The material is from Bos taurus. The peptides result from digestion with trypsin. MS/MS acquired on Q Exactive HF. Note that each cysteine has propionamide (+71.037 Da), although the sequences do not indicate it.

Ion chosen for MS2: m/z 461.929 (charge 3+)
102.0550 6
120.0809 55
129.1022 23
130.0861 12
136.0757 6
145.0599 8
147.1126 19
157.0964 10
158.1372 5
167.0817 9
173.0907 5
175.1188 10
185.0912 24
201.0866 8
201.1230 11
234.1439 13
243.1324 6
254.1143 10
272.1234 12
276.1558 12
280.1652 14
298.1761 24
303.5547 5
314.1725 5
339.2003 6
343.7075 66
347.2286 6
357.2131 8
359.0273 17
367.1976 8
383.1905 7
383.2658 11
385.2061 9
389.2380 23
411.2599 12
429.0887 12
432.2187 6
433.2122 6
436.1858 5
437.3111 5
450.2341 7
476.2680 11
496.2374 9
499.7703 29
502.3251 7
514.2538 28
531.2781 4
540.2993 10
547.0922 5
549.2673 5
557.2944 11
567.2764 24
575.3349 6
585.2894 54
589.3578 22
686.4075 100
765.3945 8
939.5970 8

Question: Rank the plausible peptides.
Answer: PSSIEAIPSIIEK
Confidence: firm

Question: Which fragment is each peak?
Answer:
  147.11 y1 +K
  276.16 y2 +E
  389.24 y3 +I
  502.33 y4 +I
  589.36 y5 +S
  686.41 y6 +P
  343.71 y6²⁺
  185.09 b2 +PS
  272.12 b3 +S
  385.21 b4 +I
  514.25 b5 +E
  585.29 b6 +A
  129.10 y1-H2O
  130.09 y1-NH3
  167.08 b2-H2O
  254.11 b3-H2O
  367.20 b4-H2O
  496.24 b5-H2O
  567.28 b6-H2O
  157.10 a2
  357.21 a4
  557.29 a6
  173.09 int EA-CO
  201.09 int EA
  201.12 int SI
  243.13 int IE
  280.17 int IPS-H2O
  298.18 int IPS
  314.17 int IEA
  411.26 int IPSI
  540.30 int PSIIE
  102.06 immonium E

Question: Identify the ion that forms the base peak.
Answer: The ion at m/z 686.4075 is y6, corresponding to the last 6 residues (PSIIEK), charge 1+.

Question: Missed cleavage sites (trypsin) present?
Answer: None.